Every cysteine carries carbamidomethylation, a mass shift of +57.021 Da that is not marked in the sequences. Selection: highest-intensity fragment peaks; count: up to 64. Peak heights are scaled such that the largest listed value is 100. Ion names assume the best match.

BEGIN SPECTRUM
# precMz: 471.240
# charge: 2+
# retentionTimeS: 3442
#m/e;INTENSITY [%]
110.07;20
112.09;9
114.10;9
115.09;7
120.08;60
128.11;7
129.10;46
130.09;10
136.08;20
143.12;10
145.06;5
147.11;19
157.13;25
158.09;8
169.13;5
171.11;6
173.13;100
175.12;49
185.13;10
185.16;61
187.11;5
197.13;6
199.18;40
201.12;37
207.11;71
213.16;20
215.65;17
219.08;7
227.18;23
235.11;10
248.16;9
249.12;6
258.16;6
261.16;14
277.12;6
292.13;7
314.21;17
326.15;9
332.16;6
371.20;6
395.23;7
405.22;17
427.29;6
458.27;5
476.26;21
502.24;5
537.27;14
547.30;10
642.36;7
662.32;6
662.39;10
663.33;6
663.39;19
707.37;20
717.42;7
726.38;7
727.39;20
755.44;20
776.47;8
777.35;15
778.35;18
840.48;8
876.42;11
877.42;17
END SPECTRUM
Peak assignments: y1 +K at 147.11, y2 +N at 261.16, y4 +FE at 537.27, y6 +GI at 707.37, b2 +SF at 235.11, b3 +G at 292.13, y1-H2O at 129.10, y1-NH3 at 130.09, b7-H2O at 777.35, a2 at 207.11, immonium F at 120.08
Best hit: SFGIFENK, probability 65%; anything else, probability 35%
Measured neutral mass: 940.465 Da

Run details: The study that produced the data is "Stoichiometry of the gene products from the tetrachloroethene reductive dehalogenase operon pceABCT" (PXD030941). Species of origin: Dehalobacter restrictus. The protease used was trypsin. Acquisition: HCD on Orbitrap Exploris 480.